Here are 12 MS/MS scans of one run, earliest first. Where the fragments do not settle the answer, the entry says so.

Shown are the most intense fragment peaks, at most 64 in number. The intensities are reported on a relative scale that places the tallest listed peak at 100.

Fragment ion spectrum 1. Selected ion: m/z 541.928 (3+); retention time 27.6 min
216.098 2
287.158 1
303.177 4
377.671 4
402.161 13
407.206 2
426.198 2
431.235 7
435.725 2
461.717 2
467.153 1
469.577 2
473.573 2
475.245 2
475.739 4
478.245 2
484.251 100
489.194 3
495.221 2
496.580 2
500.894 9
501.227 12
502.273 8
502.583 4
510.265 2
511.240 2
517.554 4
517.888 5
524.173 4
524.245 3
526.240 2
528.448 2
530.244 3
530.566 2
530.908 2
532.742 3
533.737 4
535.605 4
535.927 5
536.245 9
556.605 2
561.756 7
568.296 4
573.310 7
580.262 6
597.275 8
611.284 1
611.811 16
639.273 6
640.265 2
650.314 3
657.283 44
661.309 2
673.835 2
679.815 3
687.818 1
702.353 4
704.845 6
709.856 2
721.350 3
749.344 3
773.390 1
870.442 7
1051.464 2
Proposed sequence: SQGESPAPPAEAAQQR
Match confidence: secure
Formula: C66H106N22O26
Source protein: Methylcytosine dioxygenase TET2 (Tet2, Q4JK59)
Protein positions: 850-865
Taxon: Mus musculus
Peak labels: 216.098 b2+; 287.158 y5++; 303.177 y2+; 402.161 b4+; 431.235 y3+; 435.725 y8++; 475.245 y9-H2O++; 475.739 y9-NH3++; 484.251 y9++; 489.194 b5+; 502.273 y4+; 535.927 p-H2O+++; 568.296 y11++; 573.310 y5+; 611.811 y12++; 639.273 b7-H2O+; 657.283 b7+; 702.353 y6+; 704.845 y14++; 773.390 y7+; 870.442 y8+; 1051.464 b11+

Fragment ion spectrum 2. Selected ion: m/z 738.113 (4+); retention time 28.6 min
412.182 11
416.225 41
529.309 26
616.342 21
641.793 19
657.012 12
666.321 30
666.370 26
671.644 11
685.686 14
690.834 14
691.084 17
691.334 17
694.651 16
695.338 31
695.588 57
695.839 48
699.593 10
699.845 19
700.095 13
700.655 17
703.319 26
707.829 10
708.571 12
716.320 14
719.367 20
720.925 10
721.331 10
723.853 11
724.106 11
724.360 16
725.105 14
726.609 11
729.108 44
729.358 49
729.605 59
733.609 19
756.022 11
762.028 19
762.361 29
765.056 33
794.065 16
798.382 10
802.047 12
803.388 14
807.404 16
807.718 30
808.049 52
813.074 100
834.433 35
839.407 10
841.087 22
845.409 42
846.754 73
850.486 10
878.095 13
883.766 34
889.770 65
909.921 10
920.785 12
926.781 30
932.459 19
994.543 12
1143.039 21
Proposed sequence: GPQETGSHTSGSRPPAPSSHGSLAHLGPSR
Match confidence: secure
Formula: C122H193N43O43
Source protein: PHD and RING finger domain-containing protein 1 (Phrf1, A6H619)
Protein positions: 737-766
Taxon: Mus musculus
Peak labels: 412.182 b4+; 416.225 y4+; 529.309 y5+; 641.793 b13++; 666.370 y6+; 671.644 b21+++; 685.686 y21+++; 699.593 y28++++; 699.845 y28++++ isotope; 700.095 y28++++ 2nd isotope; 700.655 b22+++; 719.367 y22+++; 723.853 y29++++; 724.106 y29++++ isotope; 724.360 y29++++ 2nd isotope; 733.609 p-H2O++++; 762.028 b24+++; 762.361 b24+++ isotope; 765.056 y23+++; 794.065 y24+++; 807.718 b25+++; 808.049 b25+++ isotope; 813.074 y25+++; 834.433 y17++; 845.409 b26+++; 846.754 y26+++; 850.486 y8+; 889.770 y27+++; 909.921 b19++; 932.459 y28+++; 994.543 y10+

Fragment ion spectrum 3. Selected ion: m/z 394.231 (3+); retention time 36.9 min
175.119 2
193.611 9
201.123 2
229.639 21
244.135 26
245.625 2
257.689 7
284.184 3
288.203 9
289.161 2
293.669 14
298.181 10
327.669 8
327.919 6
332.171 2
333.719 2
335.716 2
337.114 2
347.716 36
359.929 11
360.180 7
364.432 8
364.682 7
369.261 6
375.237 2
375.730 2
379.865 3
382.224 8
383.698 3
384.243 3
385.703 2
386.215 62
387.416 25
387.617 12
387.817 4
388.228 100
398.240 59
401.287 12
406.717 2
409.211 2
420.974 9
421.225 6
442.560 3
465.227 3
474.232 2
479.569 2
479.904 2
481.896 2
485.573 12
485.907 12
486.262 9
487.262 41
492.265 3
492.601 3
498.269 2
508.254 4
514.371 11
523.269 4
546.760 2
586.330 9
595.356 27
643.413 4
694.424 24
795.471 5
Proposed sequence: RVLPEVTPNR
Match confidence: secure
Formula: C51H89N17O15
Source protein: E3 ubiquitin-protein ligase MYCBP2 (Mycbp2, Q7TPH6)
Protein positions: 4135-4144
Taxon: Mus musculus
Peak labels: 175.119 y1+; 193.611 y3++; 201.123 int VT; 244.135 y4++; 289.161 y2+; 293.669 y5++; 298.181 b5++; 347.716 b6++; 369.261 b3+; 386.215 y3+; 388.228 p-H2O+++; 398.240 b7++; 406.717 y7++; 487.262 y4+; 586.330 y5+; 595.356 b5+; 694.424 b6+; 795.471 b7+

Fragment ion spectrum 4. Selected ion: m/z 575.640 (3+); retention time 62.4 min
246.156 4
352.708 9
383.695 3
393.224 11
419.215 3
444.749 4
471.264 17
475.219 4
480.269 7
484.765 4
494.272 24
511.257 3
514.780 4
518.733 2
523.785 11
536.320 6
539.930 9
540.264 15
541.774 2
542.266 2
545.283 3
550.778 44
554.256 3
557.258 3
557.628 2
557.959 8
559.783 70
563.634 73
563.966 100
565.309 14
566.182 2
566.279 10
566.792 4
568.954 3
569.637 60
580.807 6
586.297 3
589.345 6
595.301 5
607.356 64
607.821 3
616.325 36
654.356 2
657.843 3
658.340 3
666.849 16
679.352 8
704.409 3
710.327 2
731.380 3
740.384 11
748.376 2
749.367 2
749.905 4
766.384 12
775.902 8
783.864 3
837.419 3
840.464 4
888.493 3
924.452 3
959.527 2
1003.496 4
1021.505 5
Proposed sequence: AHTLLAPPSASNATFAR
Match confidence: secure
Formula: C76H121N23O23
Source protein: DNA polymerase delta subunit 2 (Pold2, O35654)
Protein positions: 10-26
Taxon: Mus musculus
Peak labels: 246.156 y2+; 352.708 b7++; 383.695 y7++; 393.224 y3+; 419.215 y8++; 444.749 b9++; 471.264 b10-H2O++; 480.269 b10++; 494.272 y4+; 511.257 y10++; 514.780 b11-H2O++; 523.785 b11++; 536.320 b5+; 550.778 y11-H2O++; 554.256 int PPSASN; 559.783 y11++; 565.309 y5+; 569.637 p-H2O+++; 580.807 b12++; 586.297 y12-H2O++; 589.345 b6-H2O+; 595.301 y12++; 607.356 b6+; 616.325 b13++; 657.843 b14-H2O++; 658.340 b14-NH3++; 666.849 b14++; 679.352 y6+; 704.409 b7+; 731.380 b15-H2O++; 740.384 b15++; 748.376 y7-H2O+; 749.905 y15-H2O++; 766.384 y7+; 775.902 b16++; 837.419 y8+; 888.493 b9+; 924.452 y9+; 959.527 b10+; 1003.496 y10-H2O+; 1021.505 y10+

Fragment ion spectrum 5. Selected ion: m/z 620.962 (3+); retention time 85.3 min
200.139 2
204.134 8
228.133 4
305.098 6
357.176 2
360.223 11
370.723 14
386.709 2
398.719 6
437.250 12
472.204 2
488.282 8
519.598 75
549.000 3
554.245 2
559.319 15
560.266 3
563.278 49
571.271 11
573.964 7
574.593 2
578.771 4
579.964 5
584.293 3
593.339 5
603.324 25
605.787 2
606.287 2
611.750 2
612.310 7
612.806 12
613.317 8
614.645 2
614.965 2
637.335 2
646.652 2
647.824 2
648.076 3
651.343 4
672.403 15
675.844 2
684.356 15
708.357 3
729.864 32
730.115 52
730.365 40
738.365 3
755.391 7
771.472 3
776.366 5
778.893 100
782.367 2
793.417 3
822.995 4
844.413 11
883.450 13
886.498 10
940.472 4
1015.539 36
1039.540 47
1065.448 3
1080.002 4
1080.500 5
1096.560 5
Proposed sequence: (+42.01)-MMPGETHPAAPGPADLAR
Match confidence: probable
Formula: C79H125N23O25S2
Source protein: Little elongation complex subunit 1 (Ice1, E9Q286)
Protein positions: 1-18
Taxon: Mus musculus
Peak labels: 305.098 b2+; 398.719 y8++; 519.598 y16+++; 563.278 y17+++; 637.335 y13++; 730.365 y15++; 778.893 y16++; 844.413 y17++; 1065.448 b10+

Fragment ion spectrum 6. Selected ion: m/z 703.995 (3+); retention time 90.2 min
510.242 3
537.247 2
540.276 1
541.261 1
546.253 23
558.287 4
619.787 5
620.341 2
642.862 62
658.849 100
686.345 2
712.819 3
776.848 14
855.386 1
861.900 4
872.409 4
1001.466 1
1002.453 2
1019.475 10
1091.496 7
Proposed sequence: SNSVGIQDAFPDGSDPTFQK
Match confidence: probable
Formula: C91H136N24O34
Source protein: AT-rich interactive domain-containing protein 1A (Arid1a, A2BH40)
Protein positions: 1183-1202
Taxon: Mus musculus
Peak labels: 537.247 y10-H2O++; 540.276 b6-H2O+; 541.261 b6-NH3+; 546.253 y10++; 558.287 b6+; 619.787 y11++; 620.341 y5+; 686.345 b7+; 712.819 y13++; 776.848 y14++; 855.386 b9-NH3+; 861.900 y16++; 872.409 b9+; 1001.466 b10-H2O+; 1002.453 b10-NH3+; 1019.475 b10+; 1091.496 y10+

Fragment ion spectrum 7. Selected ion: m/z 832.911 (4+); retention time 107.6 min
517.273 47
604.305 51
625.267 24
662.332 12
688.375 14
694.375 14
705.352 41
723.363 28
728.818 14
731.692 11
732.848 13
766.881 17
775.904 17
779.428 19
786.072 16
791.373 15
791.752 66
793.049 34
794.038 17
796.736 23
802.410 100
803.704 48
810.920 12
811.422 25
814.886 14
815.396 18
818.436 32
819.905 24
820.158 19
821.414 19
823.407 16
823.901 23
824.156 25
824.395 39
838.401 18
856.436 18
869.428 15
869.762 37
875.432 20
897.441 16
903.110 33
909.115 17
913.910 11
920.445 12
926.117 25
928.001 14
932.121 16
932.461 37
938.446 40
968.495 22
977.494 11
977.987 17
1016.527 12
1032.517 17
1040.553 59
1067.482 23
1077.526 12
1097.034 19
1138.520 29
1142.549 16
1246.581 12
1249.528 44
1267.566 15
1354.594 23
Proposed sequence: FGAM(+15.99)GGGGPSAAGGGTPQPTATPTLNQLLTSPSSAR
Match confidence: uncertain
Peak labels: 517.273 y5+; 604.305 y6+; 694.375 y13++; 705.352 y7+; 818.436 y8+; 928.001 y18++; 1040.553 y20++; 1249.528 b16+

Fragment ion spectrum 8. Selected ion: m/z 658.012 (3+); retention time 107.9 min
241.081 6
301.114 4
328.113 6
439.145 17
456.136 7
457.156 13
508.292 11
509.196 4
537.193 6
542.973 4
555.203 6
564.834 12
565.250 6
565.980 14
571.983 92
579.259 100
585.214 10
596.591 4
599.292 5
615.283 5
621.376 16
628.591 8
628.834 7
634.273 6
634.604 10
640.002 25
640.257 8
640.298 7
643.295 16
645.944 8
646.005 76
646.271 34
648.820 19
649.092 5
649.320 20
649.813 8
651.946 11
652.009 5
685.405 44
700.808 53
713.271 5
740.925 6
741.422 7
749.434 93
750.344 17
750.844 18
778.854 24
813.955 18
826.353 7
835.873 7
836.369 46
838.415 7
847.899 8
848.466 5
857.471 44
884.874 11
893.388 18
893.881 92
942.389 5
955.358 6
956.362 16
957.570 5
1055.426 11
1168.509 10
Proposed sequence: EESEQQLILELEDLRK
Match confidence: probable
Formula: C84H142N22O32
Source protein: Pericentrin (Pcnt, P48725)
Protein positions: 1132-1147
Taxon: Mus musculus
Peak labels: 241.081 b2-H2O+; 328.113 b3-H2O+; 457.156 b4-H2O+; 508.292 y8++; 542.973 y13+++; 564.834 y9++; 571.983 y14+++; 585.214 b5-H2O+; 621.376 y10++; 652.009 p-H2O+++; 685.405 y11++; 713.271 b6-H2O+; 740.925 y12-NH3++; 741.422 y12-NH3++ isotope; 749.434 y12++; 813.955 y13++; 826.353 b7-H2O+; 848.466 y14-H2O++; 857.471 y14++

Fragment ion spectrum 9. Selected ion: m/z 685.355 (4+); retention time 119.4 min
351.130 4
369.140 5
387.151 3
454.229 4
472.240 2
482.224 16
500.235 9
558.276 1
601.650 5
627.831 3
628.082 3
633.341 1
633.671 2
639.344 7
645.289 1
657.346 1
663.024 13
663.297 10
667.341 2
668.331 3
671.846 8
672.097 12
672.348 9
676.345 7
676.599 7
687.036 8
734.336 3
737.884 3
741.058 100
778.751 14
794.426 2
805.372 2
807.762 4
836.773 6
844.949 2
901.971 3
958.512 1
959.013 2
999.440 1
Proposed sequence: ETSSLYAALNTLSAVREEVESQKGR
Match confidence: probable
Formula: C115H192N34O43
Source protein: Serine protease FAM111A (Fam111a, Q9D2L9)
Protein positions: 97-121
Taxon: Mus musculus
Peak labels: 387.151 b4-H2O+; 500.235 b5-H2O+; 601.650 y16+++; 627.831 y23++++; 628.082 y23++++ isotope; 639.344 y17+++; 663.024 y18+++; 663.297 b6-H2O+; 734.336 b7-H2O+; 737.884 y13++; 741.058 y20+++; 778.751 y21+++; 794.426 y14++; 805.372 b8-H2O+; 807.762 y22+++; 836.773 y23+++; 844.949 y15++; 901.971 y16++; 958.512 y17++; 959.013 y17++ isotope

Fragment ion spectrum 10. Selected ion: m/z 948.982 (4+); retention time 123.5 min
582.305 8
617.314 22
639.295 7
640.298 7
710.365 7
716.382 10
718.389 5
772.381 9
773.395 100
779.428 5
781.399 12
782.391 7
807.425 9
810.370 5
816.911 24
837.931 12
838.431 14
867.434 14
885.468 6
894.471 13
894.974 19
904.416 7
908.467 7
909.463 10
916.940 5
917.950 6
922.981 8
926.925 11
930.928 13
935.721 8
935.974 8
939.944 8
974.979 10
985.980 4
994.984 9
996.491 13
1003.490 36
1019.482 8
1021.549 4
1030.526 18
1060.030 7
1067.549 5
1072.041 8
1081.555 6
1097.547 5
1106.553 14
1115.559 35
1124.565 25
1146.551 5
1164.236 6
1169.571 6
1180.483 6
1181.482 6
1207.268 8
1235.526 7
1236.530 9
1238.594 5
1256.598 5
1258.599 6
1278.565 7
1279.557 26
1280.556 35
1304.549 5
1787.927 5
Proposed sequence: SQSVSSPSATTLTQSVLLGNTTSPPLNQSQAQMYLR
Match confidence: probable
Formula: C160H266N46O58S
Source protein: Polyhomeotic-like protein 1 (Phc1, Q64028)
Protein positions: 117-152
Taxon: Mus musculus
Peak labels: 582.305 y4+; 710.365 y5+; 773.395 y13++; 781.399 y6+; 816.911 y14++; 867.434 y15++; 909.463 y7+; 917.950 y16++; 974.979 y17++; 994.984 y18-NH3++; 996.491 y8+; 1003.490 y18++; 1060.030 y19++; 1146.551 b12+; 1238.594 y10+; 1787.927 b18+

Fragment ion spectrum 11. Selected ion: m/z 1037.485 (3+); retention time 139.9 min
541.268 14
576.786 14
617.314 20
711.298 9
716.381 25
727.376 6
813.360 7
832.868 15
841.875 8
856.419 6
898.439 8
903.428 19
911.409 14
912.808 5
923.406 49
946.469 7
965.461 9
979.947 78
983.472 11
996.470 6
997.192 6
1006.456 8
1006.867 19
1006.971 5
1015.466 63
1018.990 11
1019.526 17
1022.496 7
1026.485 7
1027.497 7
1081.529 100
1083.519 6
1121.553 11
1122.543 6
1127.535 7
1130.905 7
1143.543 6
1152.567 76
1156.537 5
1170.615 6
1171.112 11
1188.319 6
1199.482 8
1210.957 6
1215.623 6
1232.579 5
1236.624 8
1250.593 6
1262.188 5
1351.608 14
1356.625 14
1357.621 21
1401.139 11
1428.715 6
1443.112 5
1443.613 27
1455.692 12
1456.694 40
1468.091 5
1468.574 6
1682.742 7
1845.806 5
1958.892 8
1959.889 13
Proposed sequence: LPYELQDYVEDTSEYIAPQEGNFVYK
Match confidence: probable
Formula: C143H204N30O48
Source protein: Little elongation complex subunit 2 (Ice2, Q3UZ18)
Protein positions: 714-739
Taxon: Mus musculus
Peak labels: 541.268 y9++; 576.786 y10++; 727.376 y6+; 856.419 y7+; 1081.529 y9+; 1121.553 b9+; 1152.567 y10+; 1232.579 b10-H2O+; 1250.593 b10+; 1428.715 y12+; 1682.742 b14+; 1845.806 b15+; 1958.892 b16+; 1959.889 b16+ isotope

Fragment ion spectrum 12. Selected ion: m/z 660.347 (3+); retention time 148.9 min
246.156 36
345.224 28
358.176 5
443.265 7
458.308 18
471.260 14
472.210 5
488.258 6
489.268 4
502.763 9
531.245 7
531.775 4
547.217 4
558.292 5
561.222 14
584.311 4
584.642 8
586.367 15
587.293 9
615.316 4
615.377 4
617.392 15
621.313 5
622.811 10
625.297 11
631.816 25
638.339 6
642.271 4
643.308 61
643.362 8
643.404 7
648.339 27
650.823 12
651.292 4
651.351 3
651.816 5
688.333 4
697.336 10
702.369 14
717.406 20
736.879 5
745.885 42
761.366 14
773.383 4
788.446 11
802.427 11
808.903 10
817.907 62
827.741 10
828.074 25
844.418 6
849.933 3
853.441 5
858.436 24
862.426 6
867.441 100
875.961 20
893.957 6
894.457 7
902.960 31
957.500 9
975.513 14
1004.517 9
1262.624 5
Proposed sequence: EVFLSQSAISEAMQLVAR
Match confidence: secure
Formula: C86H143N23O28S
Source protein: Little elongation complex subunit 1 (Ice1, E9Q286)
Protein positions: 2003-2020
Taxon: Mus musculus
Peak labels: 246.156 y2+; 345.224 y3+; 358.176 b3-H2O+; 458.308 y4+; 471.260 b4-H2O+; 489.268 b4+; 502.763 y9++; 558.292 b5-H2O+; 584.311 y16+++; 584.642 y16+++ isotope; 586.367 y5+; 638.339 y12++; 702.369 y13++; 717.406 y6+; 736.879 y14-H2O++; 745.885 y14++; 773.383 b7-H2O+; 788.446 y7+; 802.427 y15++; 844.418 b8-H2O+; 862.426 b8+; 867.441 y16-NH3++; 875.961 y16++; 957.500 b9-H2O+; 975.513 b9+; 1004.517 y9+; 1262.624 b12+

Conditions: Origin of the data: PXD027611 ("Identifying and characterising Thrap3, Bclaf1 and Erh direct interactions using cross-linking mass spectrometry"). Source species: Mus musculus. Nuclear extract anti-ARID1A IP on Protein G Dynabeads, on-bead DSSO cross-linking, Tris quench, LysC/trypsin digestion, high-pH reversed-phase fractionation (8 fractions), nanoLC C18 Orbitrap Lumos, CID-MS2/MS3 targeted on DSSO mass difference. Recorded for this sample: strain: mouse embryonic stem cells; material: nuclear extract; treatment: DSSO cross-linking; extract: anti-ARID1A immunoprecipitation, high-pH reversed-phase fractionated. Cleaved with trypsin. Instrument: Orbitrap Fusion Lumos, CID.